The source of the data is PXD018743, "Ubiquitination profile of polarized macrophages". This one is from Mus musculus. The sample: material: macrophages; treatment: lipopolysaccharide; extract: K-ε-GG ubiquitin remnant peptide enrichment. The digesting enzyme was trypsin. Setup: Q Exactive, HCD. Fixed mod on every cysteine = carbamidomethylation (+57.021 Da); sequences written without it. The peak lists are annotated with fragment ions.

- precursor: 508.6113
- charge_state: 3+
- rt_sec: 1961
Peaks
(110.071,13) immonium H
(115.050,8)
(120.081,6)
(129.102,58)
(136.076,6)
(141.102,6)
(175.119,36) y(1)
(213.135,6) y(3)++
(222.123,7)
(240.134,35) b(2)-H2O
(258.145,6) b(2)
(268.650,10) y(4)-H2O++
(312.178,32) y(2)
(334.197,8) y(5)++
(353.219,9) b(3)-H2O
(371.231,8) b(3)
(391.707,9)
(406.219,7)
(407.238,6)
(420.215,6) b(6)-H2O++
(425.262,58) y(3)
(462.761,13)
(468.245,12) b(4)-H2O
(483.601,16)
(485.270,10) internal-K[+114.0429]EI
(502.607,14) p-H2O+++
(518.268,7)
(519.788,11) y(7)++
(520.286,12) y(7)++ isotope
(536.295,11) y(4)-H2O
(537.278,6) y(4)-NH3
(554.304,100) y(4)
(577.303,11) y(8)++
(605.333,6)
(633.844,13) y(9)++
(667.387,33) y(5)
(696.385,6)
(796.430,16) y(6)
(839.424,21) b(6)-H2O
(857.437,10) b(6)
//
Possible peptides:
1. EKIDK[+114.0429]EIELHR, 0.99
Mods: a diglycine remnant of ubiquitin on K5; Elemental formula: C65H110N20O22; Calculated monoisotopic mass: 1522.8104 Da; From protein: Serine/threonine-protein kinase PLK2 (Plk2, P53351); Protein positions: 122-132; Species: Mus musculus; Measured neutral mass: 1522.812 Da; Stretches of unproven order: E1-K2